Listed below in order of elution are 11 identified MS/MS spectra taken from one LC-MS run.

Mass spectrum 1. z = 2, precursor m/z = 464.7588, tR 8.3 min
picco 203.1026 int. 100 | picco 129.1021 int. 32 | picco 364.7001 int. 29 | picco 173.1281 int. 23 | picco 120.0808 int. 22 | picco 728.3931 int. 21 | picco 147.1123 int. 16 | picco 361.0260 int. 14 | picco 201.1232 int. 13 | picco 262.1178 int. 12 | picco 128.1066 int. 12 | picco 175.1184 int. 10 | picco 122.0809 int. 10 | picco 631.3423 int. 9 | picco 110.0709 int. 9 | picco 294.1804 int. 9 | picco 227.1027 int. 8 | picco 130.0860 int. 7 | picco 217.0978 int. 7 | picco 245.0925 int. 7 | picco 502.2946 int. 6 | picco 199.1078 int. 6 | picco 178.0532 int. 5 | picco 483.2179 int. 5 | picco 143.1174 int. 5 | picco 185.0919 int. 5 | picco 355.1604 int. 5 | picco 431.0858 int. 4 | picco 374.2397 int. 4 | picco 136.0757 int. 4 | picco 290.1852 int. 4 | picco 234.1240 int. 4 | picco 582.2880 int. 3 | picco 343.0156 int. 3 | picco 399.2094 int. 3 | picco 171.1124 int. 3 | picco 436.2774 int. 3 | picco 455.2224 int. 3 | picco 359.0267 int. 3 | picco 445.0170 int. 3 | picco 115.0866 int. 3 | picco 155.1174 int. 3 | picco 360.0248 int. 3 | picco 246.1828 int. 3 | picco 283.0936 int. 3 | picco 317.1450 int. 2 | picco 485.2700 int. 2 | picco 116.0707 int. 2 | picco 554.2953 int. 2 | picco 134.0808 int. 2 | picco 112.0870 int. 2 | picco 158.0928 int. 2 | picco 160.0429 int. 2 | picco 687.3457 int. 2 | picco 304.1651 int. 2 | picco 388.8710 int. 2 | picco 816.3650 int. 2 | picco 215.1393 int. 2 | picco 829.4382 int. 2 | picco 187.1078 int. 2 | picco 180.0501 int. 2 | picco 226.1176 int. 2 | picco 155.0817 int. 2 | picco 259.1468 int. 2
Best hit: VTPEQGAVK - confident
Assignments:
  147.11 y1
  246.18 y2
  374.24 y4
  502.29 y5
  631.34 y6
  728.39 y7
  364.70 y7^2
  829.44 y8
  201.12 b2
  129.10 y1-H2O
  130.09 y1-NH3
  485.27 y5-NH3
  173.13 a2
  355.16 int. PEQ
  483.22 int. PEQGA
  582.29 int. PEQGAV

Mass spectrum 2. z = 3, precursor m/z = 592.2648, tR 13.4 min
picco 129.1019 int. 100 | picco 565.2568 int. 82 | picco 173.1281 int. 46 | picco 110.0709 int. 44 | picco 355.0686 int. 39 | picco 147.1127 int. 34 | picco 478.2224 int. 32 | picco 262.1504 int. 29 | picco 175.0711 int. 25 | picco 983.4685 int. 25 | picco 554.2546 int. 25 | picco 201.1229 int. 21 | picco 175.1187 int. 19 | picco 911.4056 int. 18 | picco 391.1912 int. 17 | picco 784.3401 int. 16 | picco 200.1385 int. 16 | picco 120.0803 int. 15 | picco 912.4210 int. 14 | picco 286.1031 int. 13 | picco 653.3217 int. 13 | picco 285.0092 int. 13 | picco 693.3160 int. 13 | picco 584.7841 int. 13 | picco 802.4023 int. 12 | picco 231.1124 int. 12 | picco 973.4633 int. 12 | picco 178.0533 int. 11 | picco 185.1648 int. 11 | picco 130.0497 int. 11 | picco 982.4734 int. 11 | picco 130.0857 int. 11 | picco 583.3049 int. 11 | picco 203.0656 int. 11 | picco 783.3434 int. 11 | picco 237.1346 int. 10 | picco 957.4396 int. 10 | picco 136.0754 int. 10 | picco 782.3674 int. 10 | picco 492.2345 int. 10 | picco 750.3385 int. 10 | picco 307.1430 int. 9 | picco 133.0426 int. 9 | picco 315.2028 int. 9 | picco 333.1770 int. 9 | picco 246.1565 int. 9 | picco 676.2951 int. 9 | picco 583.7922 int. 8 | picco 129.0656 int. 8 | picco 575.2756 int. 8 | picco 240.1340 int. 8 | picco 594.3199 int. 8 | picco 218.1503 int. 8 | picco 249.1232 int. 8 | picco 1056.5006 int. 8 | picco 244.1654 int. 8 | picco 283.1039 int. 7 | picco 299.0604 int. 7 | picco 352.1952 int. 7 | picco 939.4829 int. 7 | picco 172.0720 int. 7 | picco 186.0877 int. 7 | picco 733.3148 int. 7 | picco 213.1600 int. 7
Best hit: DSTIHVEENGQSSESR - confident
Assignments:
  175.12 y1
  262.15 y2
  391.19 y3
  478.22 y4
  565.26 y5
  693.32 y6
  750.34 y7
  203.07 b2
  554.25 b5
  653.32 b6
  782.37 b7
  911.41 b8
  676.30 y6-NH3
  733.31 y7-NH3
  286.10 b3-H2O
  175.07 a2
  352.20 int. TIH
  110.07 immonium H

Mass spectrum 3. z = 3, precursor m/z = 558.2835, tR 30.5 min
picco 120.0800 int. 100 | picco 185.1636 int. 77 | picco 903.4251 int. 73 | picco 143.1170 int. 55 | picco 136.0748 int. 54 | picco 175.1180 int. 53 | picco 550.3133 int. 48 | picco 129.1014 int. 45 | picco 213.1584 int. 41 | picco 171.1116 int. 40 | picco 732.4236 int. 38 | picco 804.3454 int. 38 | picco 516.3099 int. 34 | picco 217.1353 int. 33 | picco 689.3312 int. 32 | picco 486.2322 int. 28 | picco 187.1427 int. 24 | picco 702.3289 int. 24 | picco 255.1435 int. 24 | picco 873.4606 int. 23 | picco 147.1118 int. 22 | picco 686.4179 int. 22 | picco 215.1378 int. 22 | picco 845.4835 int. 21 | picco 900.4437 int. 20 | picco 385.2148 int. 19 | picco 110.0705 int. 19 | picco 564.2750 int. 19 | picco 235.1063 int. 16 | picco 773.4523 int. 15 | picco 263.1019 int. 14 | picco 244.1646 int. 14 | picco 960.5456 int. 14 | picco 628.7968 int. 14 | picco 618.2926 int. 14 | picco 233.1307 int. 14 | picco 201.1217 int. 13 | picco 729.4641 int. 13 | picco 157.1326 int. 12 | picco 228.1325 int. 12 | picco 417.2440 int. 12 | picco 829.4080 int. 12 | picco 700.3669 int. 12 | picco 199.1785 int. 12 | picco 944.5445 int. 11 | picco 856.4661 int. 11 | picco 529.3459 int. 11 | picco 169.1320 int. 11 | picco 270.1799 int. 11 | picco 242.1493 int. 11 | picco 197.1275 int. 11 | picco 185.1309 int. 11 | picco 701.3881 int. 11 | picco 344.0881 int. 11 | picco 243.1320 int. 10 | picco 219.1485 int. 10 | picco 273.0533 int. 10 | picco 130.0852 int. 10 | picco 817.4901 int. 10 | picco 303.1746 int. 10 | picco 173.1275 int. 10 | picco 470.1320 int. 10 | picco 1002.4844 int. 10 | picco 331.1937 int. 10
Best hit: GLVFEGVPGEANDGRR - probable
Assignments:
  175.12 y1
  486.23 y9^2
  564.28 y11^2
  628.80 y12^2
  702.33 y13^2
  171.11 b2
  270.18 b3
  417.24 b4
  243.13 y4-H2O^2
  143.12 a2
  120.08 immonium F

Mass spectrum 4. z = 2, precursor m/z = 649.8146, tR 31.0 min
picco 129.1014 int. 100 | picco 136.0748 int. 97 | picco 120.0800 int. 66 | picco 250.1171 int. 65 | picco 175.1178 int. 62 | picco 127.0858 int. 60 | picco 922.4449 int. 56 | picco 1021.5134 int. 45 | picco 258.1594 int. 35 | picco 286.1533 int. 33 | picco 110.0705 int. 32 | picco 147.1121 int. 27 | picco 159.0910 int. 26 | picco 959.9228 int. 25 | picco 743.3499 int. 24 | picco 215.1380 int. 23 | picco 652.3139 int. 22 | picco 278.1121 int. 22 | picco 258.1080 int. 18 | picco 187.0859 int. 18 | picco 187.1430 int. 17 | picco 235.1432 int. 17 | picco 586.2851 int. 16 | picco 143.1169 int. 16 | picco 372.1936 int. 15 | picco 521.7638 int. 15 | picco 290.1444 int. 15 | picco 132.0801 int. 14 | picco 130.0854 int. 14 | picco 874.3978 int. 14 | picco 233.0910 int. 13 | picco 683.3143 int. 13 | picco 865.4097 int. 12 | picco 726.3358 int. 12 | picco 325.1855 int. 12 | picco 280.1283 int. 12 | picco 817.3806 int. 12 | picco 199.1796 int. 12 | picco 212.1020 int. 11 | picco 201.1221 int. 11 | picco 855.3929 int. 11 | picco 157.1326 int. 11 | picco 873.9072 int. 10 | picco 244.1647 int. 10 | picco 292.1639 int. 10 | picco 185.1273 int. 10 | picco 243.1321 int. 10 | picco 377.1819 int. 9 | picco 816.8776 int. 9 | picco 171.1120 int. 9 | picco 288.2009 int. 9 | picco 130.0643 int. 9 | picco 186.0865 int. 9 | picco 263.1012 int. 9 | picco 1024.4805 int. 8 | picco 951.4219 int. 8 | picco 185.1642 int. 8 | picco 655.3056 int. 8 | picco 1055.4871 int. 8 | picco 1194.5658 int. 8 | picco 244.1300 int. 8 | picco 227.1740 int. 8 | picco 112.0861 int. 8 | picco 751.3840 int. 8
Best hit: NYVGNVWYQR - confident
Assignments:
  175.12 y1
  652.31 y4
  751.38 y5
  922.44 y7
  1021.51 y8
  278.11 b2
  377.18 b3
  250.12 a2
  112.09 immonium R-NH3
  136.07 immonium Y
  159.09 immonium W

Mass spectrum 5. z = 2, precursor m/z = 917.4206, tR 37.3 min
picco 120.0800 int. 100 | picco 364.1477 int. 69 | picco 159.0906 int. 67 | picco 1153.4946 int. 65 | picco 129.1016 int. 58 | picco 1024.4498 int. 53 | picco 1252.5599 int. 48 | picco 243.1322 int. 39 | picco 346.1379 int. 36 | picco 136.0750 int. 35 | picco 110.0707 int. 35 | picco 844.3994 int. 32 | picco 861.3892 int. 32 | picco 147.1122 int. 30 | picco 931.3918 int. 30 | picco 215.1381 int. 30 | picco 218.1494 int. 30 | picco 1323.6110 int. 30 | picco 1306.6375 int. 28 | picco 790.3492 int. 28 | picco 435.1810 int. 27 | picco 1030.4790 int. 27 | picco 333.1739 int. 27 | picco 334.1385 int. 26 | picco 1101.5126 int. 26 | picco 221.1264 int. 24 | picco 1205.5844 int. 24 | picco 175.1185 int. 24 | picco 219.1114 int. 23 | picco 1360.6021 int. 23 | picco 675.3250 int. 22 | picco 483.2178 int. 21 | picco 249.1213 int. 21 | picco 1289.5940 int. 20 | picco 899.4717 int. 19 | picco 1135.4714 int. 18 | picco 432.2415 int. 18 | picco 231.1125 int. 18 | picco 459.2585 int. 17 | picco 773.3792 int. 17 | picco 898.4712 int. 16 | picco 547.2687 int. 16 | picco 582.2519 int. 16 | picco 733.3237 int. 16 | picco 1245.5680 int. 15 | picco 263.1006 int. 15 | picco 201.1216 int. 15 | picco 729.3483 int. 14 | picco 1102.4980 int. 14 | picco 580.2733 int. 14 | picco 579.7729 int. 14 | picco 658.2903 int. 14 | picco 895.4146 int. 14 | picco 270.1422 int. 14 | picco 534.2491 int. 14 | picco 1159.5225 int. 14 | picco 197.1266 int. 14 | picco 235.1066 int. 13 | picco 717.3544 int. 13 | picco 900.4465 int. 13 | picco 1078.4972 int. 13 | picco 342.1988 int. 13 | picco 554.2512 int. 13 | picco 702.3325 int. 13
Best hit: SSLWDSQWAADQGPTGK - confident
Assignments:
  147.11 y1
  459.26 y5
  702.33 y7
  773.38 y8
  844.40 y9
  1030.48 y10
  579.77 y11^2
  1245.57 y12
  1360.60 y13
  129.10 y1-H2O
  270.14 b3-H2O
  658.29 b6-H2O
  159.09 immonium W
  580.27 y11^2+i

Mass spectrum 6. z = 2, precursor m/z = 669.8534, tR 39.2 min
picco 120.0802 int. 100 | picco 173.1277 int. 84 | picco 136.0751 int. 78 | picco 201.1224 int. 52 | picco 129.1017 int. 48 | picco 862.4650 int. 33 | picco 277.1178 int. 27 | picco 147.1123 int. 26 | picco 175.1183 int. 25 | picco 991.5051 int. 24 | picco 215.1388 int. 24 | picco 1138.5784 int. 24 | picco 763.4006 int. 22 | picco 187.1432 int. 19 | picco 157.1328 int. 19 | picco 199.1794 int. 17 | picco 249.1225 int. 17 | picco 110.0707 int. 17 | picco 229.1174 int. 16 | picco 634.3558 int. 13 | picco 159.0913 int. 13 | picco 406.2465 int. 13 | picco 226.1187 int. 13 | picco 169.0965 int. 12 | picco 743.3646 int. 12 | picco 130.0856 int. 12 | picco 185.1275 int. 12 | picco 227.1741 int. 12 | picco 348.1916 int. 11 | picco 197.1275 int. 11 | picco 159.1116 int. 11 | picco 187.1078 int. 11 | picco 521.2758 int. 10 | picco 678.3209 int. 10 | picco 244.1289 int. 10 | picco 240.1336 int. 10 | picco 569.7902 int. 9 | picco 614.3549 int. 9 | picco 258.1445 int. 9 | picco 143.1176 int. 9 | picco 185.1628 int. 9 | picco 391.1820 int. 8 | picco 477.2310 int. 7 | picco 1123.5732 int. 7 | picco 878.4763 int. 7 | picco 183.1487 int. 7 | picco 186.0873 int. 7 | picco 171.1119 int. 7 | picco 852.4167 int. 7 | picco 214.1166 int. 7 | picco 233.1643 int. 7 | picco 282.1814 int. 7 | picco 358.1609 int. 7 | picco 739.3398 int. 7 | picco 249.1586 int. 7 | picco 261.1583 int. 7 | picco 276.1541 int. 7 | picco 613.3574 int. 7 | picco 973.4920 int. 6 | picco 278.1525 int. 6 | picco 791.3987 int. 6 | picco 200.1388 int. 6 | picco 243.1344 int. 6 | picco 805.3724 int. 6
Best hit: SLFEVEIDKMK - confident
Assignments:
  147.11 y1
  278.15 y2
  406.25 y3
  521.28 y4
  634.36 y5
  763.40 y6
  862.47 y7
  991.51 y8
  1138.58 y9
  569.79 y9^2
  201.12 b2
  348.19 b3
  477.23 b4
  129.10 y1-H2O
  130.09 y1-NH3
  973.49 y8-H2O
  173.13 a2
  215.14 int. EI-CO
  229.12 int. EV
  233.16 int. LF-CO
  243.13 int. EI
  244.13 int. DK
  249.12 int. FE-CO
  261.16 int. LF
  277.12 int. FE
  358.16 int. EVE
  120.08 immonium F

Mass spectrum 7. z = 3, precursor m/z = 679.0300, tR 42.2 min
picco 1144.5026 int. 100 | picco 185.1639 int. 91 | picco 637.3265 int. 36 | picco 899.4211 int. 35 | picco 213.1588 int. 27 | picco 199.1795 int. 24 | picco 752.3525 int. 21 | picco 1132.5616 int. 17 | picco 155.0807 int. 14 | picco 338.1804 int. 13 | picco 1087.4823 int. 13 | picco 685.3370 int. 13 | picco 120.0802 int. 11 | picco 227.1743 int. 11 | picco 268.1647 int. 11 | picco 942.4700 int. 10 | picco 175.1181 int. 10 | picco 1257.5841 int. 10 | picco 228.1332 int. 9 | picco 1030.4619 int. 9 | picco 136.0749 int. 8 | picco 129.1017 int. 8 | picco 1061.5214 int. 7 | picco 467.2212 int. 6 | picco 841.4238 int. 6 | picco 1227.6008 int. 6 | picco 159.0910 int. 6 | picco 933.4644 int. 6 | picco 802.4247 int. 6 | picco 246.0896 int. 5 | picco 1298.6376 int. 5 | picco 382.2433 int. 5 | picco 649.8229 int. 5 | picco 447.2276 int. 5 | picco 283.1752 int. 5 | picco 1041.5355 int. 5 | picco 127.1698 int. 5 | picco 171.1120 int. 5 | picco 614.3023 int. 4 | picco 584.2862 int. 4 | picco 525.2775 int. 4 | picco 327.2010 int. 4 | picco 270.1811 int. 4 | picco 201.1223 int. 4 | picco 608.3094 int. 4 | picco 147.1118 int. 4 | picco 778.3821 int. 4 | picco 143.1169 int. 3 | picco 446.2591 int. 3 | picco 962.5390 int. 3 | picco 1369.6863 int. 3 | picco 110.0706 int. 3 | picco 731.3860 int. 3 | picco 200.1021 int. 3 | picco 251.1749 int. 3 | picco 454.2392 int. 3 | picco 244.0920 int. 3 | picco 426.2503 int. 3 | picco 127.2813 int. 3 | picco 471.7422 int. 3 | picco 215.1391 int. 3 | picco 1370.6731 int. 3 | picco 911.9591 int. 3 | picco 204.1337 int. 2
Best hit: VIPGLWAAGEVTGVTHGTNR - confident
Assignments:
  175.12 y1
  447.23 y4
  584.29 y5
  685.34 y6
  841.42 y8
  942.47 y9
  471.74 y9^2
  1041.54 y10
  1227.60 y12
  614.30 y12^2
  1298.64 y13
  649.82 y13^2
  1369.69 y14
  778.38 y15^2
  911.96 y18^2
  608.31 y18^3
  213.16 b2
  185.16 a2
  200.10 int. AAG
  268.16 int. IPG
  338.18 int. VTH
  454.24 int. PGLW
  525.28 int. PGLWA
  110.07 immonium H
  159.09 immonium W

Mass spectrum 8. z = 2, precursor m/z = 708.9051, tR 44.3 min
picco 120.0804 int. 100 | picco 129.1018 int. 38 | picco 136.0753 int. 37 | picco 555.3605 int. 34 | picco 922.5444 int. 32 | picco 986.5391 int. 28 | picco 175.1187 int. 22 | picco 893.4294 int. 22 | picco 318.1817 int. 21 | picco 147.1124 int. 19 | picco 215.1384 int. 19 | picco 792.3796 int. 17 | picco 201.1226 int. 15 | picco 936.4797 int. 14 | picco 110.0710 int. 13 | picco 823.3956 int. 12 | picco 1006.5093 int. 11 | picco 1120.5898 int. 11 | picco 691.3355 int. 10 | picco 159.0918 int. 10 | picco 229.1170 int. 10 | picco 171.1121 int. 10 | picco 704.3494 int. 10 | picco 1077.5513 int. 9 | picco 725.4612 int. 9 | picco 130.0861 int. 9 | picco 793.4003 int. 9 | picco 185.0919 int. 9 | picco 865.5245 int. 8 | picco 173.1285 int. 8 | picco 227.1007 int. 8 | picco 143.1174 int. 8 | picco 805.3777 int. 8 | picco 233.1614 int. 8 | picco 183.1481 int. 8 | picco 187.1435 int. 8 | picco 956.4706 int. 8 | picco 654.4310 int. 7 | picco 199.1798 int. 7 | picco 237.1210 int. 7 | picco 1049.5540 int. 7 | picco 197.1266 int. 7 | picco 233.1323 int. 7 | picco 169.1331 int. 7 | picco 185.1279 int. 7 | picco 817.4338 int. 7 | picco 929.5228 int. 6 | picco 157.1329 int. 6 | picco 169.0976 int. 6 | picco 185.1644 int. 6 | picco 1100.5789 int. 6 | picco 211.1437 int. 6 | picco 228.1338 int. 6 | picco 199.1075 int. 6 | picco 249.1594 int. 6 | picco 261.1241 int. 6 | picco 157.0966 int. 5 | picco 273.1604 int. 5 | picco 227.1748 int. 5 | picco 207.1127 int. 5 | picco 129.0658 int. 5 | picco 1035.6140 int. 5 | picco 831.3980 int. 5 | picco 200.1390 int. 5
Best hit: LGFLGGM[Oxidation]AVPAVIR - confident
Assignments:
  175.12 y1
  555.36 y5
  654.43 y6
  725.46 y7
  929.52 y9
  986.54 y10
  171.11 b2
  318.18 b3
  865.52 y9-CH4SO
  922.54 y10-CH4SO
  143.12 a2
  228.13 int. LGG
  120.08 immonium F
Probably co-isolated: KYFPDATILALTTNETTAR, 3+, precursor 709.37. Ions: y6 691.34, y7 792.38, b7 823.40, y8 893.43, b8 936.48, y9 1006.51, y10 1077.55

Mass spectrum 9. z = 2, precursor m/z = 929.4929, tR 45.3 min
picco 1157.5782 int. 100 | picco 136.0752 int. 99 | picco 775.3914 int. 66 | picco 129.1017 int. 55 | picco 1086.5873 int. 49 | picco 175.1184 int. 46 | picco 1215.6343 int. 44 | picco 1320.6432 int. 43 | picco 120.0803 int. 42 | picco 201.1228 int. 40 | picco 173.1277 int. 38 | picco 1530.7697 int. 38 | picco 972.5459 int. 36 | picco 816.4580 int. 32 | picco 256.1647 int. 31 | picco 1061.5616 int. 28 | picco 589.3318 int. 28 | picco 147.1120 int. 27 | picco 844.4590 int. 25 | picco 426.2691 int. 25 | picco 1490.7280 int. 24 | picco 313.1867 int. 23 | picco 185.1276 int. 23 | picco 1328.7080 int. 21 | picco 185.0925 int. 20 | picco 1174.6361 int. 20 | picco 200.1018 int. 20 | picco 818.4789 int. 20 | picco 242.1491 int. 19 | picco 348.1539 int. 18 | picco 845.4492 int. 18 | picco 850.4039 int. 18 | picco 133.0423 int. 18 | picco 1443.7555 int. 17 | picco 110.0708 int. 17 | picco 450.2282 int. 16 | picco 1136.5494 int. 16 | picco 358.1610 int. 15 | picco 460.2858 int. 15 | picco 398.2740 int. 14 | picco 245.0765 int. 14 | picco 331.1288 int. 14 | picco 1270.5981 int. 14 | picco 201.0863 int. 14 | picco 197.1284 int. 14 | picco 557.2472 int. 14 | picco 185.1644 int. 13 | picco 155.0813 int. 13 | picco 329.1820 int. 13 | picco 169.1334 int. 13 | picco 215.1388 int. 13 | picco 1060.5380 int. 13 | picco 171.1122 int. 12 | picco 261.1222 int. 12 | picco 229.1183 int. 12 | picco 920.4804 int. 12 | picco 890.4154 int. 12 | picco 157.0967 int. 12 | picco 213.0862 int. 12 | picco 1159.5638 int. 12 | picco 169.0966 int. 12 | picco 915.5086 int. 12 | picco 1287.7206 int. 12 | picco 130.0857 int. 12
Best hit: AGAEGGQIIENPILSNFK - probable
Assignments:
  147.11 y1
  818.48 y7
  1061.56 y9
  1174.64 y10
  1287.72 y11
  200.10 b3
  129.10 y1-H2O
  130.09 y1-NH3
  920.48 parent-H2O^2
  120.08 immonium F

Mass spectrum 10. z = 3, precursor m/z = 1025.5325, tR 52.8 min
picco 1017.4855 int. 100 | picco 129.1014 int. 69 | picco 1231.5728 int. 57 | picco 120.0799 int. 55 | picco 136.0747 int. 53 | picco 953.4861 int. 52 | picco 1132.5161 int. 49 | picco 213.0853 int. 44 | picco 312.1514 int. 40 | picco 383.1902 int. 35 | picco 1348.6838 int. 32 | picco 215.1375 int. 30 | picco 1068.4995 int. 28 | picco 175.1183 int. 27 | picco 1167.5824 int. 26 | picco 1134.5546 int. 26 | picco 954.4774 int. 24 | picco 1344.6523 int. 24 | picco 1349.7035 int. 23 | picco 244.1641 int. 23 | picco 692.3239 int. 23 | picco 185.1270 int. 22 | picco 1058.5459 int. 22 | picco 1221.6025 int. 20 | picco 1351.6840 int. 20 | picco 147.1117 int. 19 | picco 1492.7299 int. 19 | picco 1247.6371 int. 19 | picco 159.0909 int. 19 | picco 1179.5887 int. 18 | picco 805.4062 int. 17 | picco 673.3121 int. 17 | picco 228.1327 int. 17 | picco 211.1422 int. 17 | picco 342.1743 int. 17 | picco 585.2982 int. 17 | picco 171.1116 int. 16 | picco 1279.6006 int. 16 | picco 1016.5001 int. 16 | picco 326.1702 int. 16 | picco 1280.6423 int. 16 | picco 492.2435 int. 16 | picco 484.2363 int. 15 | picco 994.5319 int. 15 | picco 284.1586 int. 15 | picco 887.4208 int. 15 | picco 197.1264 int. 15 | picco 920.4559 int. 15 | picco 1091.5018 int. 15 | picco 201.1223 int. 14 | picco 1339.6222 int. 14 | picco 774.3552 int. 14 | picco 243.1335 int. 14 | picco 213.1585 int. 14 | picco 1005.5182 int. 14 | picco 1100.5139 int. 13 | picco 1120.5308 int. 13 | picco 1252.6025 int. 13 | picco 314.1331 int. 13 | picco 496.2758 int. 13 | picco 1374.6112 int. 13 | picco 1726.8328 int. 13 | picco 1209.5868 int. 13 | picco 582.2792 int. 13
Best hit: GIKYPIADFEITPDVAIVDPDLAETM[Oxidation]PK - probable
Assignments:
  147.11 y1
  244.16 y2
  492.24 y4
  692.32 y6
  805.41 y7
  1017.49 y9
  1132.52 y10
  1231.57 y11
  1344.65 y12
  1726.83 y16
  171.11 b2
  129.10 y1-H2O
  953.49 y9-CH4SO
  1167.58 y11-CH4SO
  312.15 int. PDV
  314.13 int. TPD
  326.17 int. PDL
  383.19 int. PDVA
  496.28 int. PDVAI
  673.31 int. PIADFE
  120.08 immonium F
  136.07 immonium Y

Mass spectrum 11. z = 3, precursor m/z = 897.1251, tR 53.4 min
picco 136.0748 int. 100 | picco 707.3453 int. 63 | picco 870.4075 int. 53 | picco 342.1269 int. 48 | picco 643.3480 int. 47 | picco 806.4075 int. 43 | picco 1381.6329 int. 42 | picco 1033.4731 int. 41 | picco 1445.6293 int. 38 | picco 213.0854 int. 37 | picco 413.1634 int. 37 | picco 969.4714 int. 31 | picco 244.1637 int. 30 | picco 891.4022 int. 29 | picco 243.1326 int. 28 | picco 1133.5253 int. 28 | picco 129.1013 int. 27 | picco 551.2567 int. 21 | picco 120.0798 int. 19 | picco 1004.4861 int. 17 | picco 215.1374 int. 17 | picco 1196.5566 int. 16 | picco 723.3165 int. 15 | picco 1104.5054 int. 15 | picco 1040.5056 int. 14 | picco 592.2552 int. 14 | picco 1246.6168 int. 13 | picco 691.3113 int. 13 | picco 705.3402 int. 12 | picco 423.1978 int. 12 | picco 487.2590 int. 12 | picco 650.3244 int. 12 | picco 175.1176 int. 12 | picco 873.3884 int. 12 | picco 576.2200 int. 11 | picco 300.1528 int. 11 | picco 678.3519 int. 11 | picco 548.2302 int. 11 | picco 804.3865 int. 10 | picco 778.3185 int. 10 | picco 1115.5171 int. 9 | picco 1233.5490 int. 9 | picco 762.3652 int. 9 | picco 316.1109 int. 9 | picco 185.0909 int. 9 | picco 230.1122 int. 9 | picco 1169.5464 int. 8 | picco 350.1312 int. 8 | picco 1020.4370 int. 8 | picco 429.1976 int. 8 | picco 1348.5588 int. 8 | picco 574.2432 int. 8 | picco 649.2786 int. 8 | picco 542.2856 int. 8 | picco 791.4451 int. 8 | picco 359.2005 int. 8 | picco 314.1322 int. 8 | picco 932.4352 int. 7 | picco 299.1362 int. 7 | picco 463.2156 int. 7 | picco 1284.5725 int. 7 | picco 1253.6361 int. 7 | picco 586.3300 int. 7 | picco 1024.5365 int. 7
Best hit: ATLKPEGQQALDQLYTQLSNMDPK - probable
Assignments:
  244.16 y2
  691.31 y6
  804.39 y7
  932.44 y8
  1196.56 y10
  1024.54 b10
  129.10 y1-H2O
  136.07 immonium Y
Probably co-isolated: IESDFLGELEIPDEAYYGVQTM[Oxidation]R, 3+, precursor 897.75. Ions: y1 175.12, b2 243.13, y3 423.20, y4 551.26, b5 592.26, y5 650.32, b6 705.34, y6 707.35, b7 762.37, y7 870.41, b8 891.40, b9 1004.49, y8 1033.47, y9 1104.51, b10 1133.53, y10 1233.55, b11 1246.62, y12 1445.63

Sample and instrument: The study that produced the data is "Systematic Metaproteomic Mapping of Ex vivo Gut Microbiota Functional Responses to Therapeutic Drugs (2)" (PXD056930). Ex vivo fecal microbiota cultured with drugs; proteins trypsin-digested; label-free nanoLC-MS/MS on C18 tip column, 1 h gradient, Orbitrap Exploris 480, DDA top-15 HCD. Sample conditions: organism: human gut metagenome; material: feces (ex vivo cultured gut microbiota). Digest: trypsin. For these measurements the instrument was Orbitrap Exploris 480 and fragmentation was done by HCD.